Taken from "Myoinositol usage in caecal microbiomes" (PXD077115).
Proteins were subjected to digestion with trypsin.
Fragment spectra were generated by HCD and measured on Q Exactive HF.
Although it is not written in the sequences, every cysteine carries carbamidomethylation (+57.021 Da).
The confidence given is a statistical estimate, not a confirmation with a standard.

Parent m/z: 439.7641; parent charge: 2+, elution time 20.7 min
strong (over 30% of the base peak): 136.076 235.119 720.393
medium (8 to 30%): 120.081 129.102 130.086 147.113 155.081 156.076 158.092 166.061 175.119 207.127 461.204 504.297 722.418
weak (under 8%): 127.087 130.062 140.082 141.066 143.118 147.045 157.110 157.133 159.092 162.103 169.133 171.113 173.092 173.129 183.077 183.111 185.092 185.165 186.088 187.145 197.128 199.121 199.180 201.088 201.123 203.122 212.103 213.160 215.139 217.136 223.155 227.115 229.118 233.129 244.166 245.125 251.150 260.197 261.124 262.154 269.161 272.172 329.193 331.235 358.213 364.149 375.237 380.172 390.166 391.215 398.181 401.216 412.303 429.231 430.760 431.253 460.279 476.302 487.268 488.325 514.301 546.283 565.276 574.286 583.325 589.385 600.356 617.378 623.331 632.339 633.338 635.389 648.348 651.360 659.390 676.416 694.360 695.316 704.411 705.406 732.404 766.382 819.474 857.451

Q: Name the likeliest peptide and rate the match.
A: RSFLLSR
Estimated confidence: 99%

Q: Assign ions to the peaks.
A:
| m/z | ion |
|---|---|
| 120.081 | F immonium |
| 157.110 | y1-H2O |
| 158.092 | y1-NH3 |
| 175.119 | y1 |
| 227.115 | b2-NH3 |
| 245.125 | y2-NH3 |
| 262.154 | y2 |
| 358.213 | y3-NH3 |
| 375.237 | y3 |
| 391.215 | b3 |
| 430.760 | precursor-H2O++ |
| 431.253 | precursor-NH3++ |
| 476.302 | a4 |
| 487.268 | b4-NH3 |
| 488.325 | y4 |
| 504.297 | b4 |
| 589.385 | a5 |
| 600.356 | b5-NH3 |
| 617.378 | b5 |
| 635.389 | y5 |
| 676.416 | a6 |
| 704.411 | b6 |
| 705.406 | y6-NH3 |
| 722.418 | y6 |
Probable co-eluting peptide: EAYPHPYEALK, charge 3, m/z 439.89; its peaks: y1 147.113, b2 201.088, y2 260.197, y3 331.235, b3 364.149, y4 460.279, b4 461.204, b6 695.316, y6 720.393, y7 857.451